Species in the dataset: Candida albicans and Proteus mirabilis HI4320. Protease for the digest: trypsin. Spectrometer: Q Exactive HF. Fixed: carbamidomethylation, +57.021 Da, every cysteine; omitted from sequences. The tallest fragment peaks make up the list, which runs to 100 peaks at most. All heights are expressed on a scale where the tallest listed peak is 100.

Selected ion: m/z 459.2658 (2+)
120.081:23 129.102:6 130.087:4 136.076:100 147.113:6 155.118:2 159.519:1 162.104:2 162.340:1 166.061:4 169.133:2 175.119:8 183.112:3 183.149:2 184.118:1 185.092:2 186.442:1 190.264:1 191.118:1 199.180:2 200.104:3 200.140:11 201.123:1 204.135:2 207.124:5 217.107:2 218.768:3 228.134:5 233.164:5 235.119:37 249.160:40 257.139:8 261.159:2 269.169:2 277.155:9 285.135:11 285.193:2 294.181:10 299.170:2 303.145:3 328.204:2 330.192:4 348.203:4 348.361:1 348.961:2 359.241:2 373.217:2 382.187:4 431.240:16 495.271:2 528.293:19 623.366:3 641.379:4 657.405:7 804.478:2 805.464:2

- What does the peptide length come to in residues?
  The peptide is 7 residues long.

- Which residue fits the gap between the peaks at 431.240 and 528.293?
  Subtraction gives 97.053, which matches the residue mass of proline (P) (97.053).

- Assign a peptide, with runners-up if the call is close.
    YLLPHFK | 99%

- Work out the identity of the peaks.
  immonium F at 120.081 | y1-H2O at 129.102 | y1-NH3 at 130.087 | immonium Y at 136.076 | y1 at 147.113 | internal-PH-CO at 207.124 | internal-PH at 235.119 | a2 at 249.160 | internal-HF-CO at 257.139 | b2 at 277.155 | internal-HF at 285.135 | y2 at 294.181 | internal-LPH at 348.203 | internal-PHF at 382.187 | y3 at 431.240 | internal-LPHF at 495.271 | y4 at 528.293 | y5 at 641.379

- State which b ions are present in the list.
  b2.